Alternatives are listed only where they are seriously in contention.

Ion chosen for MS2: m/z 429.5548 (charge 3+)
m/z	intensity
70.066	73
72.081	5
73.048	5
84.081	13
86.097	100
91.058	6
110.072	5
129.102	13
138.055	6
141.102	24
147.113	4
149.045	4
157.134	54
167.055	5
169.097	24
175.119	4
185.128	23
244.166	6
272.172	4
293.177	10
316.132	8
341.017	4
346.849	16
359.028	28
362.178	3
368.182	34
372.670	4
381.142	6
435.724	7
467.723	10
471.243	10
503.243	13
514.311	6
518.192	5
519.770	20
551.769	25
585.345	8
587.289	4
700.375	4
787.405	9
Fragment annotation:
147.11  y1 +K
244.17  y2 +P
514.31  y4 +NR
585.35  y5 +A
293.18  y5^2
700.38  y6 +D
787.41  y7 +S
467.72  y8^2 +M[+15.9949]
503.24  y9^2 +A
551.77  y10^2 +P
368.18  y10^3
185.13  b2 +LA
587.29  b6
129.10  y1-H2O
435.72  y8-CH4SO^2
471.24  y9-CH4SO^2
519.77  y10-CH4SO^2
157.13  a2
141.10  internal AP-CO
169.10  internal AP
316.13  internal PAM[+15.9949]
518.19  internal PAM[+15.9949]SD
70.07  immonium P
84.08  immonium K-NH3
86.10  immonium L/I
Best match: LAPAM[+15.9949]SDANRPK
Est. probability: 99%
Theoretical neutral mass: 1285.6449 Da | Precursor mass error: -1.8 ppm | Bonds covered: 9 of 11 | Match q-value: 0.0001 | Observed mass: 1285.643 Da | Order not shown by the fragments: L1-A2, N9-R10

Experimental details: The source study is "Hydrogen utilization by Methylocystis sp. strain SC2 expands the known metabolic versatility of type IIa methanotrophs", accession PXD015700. The sample originates from Methylocystis hydrogenophila. Conditions of this sample: strain: SC2; material: cells. Proteins were cut into peptides with trypsin. Instrument of acquisition: Q Exactive.